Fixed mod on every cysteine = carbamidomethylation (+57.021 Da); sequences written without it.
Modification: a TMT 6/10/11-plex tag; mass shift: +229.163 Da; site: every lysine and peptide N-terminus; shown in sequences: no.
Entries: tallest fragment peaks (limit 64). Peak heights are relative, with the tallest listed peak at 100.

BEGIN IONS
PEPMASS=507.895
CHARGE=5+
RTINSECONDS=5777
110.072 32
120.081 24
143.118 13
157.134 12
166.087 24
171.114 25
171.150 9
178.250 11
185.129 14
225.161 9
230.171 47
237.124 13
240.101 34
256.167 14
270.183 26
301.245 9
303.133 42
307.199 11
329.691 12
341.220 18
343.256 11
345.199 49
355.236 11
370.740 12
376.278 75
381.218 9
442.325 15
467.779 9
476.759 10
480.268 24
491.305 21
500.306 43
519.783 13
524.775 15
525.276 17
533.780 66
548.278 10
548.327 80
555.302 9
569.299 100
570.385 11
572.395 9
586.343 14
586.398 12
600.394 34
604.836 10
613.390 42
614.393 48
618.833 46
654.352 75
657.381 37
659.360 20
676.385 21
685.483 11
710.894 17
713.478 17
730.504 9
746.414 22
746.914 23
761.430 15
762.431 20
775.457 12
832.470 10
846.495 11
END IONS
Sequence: VDAAAHGTNAVAIAVVAVQGDK (confidence 0.98)
Modifications: only the fixed ones
Formula: C105[13C]8H189N29[15N]2O34
Calculated monoisotopic mass: 2534.4222 Da
Intensity explained: 59%
Bonds covered: 15 of 21
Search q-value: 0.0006
Protein's organism: Desulfitobacterium hafniense
Observed mass: 2534.439 Da
Labelled peaks:
569.299	b10++
548.327	y3
376.278	y1
654.352	b12++
533.780	b9++
230.171	whole tag
618.833	b11++
657.381	b5
110.072	immonium H
270.183	int AVV
171.114	int AV
746.914	b14++ isotope
746.414	b14++
676.385	y4
491.305	y2
659.360	y4-NH3
341.220	int AVVA
525.276	b9-H2O++ isotope
710.894	b13++
524.775	b9-H2O++
256.167	int AIA
586.343	b4
185.129	int AI
143.118	int AV-CO
329.691	y4-H2O++
775.457	y5
157.134	int AI-CO
355.236	int AVAI
846.495	y6
476.759	b8++
301.245	a1

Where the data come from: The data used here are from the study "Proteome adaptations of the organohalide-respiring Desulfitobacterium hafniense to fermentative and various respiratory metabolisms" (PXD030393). Source species: Desulfitobacterium hafniense DCB-2. The sample: strain: DCB-2; material: cells; extract: OFF-Gel peptide fraction; fraction: 03. The proteins were cleaved with trypsin. Instrument: Orbitrap Fusion Lumos, HCD.